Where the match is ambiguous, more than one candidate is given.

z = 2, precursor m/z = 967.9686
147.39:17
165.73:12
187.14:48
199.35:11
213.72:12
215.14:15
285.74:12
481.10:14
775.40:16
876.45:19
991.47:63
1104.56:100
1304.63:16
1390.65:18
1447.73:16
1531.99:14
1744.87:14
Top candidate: TIEGSGSAQIN[+0.9840]TNELSGGAK
Posterior probability: 90%
Other contenders: nothing close
Mods: deamidation on N11 | Monoisotopic mass: 1933.9229 Da | Error: -0.1 ppm | Stretches of unproven order: T1-I2, E3-S5, S7-Q9, N13-K20
Fragment annotation:
| m/z | ion |
|---|---|
| 1104.56 | y(11) |
| 991.47 | y(10) |
| 187.14 | a(2) |
| 876.45 | y(9) |
| 1390.65 | y(14) |
| 1447.73 | y(15) |
| 775.40 | y(8) |
| 215.14 | b(2) |

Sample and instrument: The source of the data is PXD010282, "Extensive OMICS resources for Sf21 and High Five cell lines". The study's record names Spodoptera frugiperda and Trichoplusia ni. Sample conditions: strain: High Five; material: cells; extract: tryptic peptides, high pH reversed-phase prefractionated; method: MaxQuant Andromeda peak list, HCD FTMS. Digestion protease: trypsin. The software merged each recognised isotope cluster into one peak at charge 1.